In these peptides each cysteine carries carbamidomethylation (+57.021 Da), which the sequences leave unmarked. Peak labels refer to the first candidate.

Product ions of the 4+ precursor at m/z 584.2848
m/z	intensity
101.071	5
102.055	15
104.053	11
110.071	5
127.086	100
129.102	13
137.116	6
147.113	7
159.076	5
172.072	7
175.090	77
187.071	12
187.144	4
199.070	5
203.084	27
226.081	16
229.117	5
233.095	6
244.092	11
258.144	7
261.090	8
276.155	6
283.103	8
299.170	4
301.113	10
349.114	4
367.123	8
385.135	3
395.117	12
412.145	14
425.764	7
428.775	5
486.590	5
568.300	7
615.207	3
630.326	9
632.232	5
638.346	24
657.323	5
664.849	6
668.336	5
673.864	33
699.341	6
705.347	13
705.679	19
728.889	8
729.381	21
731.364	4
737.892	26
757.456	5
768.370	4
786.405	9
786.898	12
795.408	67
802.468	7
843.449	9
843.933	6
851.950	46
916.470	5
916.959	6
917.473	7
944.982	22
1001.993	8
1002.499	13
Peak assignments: y1 at 147.113; y2 at 276.155; y6 at 802.468; y10^2 at 638.346; y11^2 at 673.864; y12^2 at 737.892; y13^2 at 795.408; y14^2 at 851.950; y14^3 at 568.300; y15^2 at 916.470; y16^2 at 944.982; y16^3 at 630.326; y17^2 at 1001.993; y17^3 at 668.336; b2 at 203.084; b6 at 632.232; y1-H2O at 129.102; y2-H2O at 258.144; y12-H2O^2 at 728.889; y12-NH3^2 at 729.381; y13-H2O^2 at 786.405; y13-NH3^2 at 786.898; b6-NH3 at 615.207; a2 at 175.090; int(AS) at 159.076; int(NG) at 172.072; int(GE) at 187.071; int(EN-H2O) at 226.081; int(ID) at 229.117; int(ME-CO) at 233.095; int(EN) at 244.092; int(ME) at 261.090; int(ENG-H2O) at 283.103; int(ENG) at 301.113; immonium Q at 101.071; immonium E at 102.055; immonium M at 104.053; y17^2 13C at 1002.499
Candidates, best first:
  AMENGEIDQASEEKKRLEEK - 99%
Formula: C95H160N28O38S; Theoretical neutral mass: 2333.1169 Da; Precursor mass error: -2.9 ppm; Share of listed intensity explained: 68%; Backbone bonds with an ion: 12 of 19; Protein: Oxysterol-binding protein-related protein 1 (OSBPL1A, Q9BXW6); Protein positions: 880-899; Species: Homo sapiens; Order not fixed by the main ion series: A1-M2, S11-K14, K15-E18

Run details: Species: Homo sapiens. Recorded for this sample: extract: whole proteome; method: triplex SILAC (light/medium/heavy), basic reversed-phase fractionation, Q Exactive; silac mix: light lenalidomide 1 uM, medium lenalidomide 10 uM, heavy DMSO; fraction: 07. Proteins were digested with trypsin. Fragmented using HCD.